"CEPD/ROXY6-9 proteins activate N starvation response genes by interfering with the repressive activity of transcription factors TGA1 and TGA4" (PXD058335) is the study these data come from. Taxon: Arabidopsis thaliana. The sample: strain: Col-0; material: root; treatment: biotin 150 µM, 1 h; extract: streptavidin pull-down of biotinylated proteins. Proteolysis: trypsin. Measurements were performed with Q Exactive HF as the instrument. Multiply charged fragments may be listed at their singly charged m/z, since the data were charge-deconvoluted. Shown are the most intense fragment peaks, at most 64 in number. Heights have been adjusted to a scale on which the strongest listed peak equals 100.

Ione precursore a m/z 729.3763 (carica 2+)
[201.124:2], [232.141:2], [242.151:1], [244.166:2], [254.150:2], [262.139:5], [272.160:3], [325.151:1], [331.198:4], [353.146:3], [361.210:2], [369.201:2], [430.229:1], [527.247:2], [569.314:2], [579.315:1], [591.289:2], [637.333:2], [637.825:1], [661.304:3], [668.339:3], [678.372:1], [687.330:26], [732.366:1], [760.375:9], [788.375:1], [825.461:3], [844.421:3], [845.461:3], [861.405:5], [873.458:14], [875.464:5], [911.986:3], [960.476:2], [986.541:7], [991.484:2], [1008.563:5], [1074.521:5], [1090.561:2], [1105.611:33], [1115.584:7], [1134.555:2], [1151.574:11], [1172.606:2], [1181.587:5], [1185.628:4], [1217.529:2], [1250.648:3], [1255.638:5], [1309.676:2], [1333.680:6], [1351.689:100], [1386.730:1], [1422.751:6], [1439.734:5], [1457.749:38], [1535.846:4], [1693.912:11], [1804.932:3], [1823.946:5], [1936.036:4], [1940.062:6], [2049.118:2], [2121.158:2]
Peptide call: (-17.03)-QPGSPPGSVVSLHGR, 0.90
PTMs: cyclisation to pyroglutamate on the N-terminus
Molecular formula: C63H100N20O20
Calculated mass: 1456.7423 Da
Matched intensity: 20%
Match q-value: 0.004
Order not fixed by the main ion series: Q1-S4, P6-V10, S11-L12, G14-R15
Peak assignments: y2 = 232.141, y3 = 369.201, y5 = 569.314, y10 = 1008.563, y11 = 1105.611, b4 = 353.146, a4 = 325.151, parent = 1457.749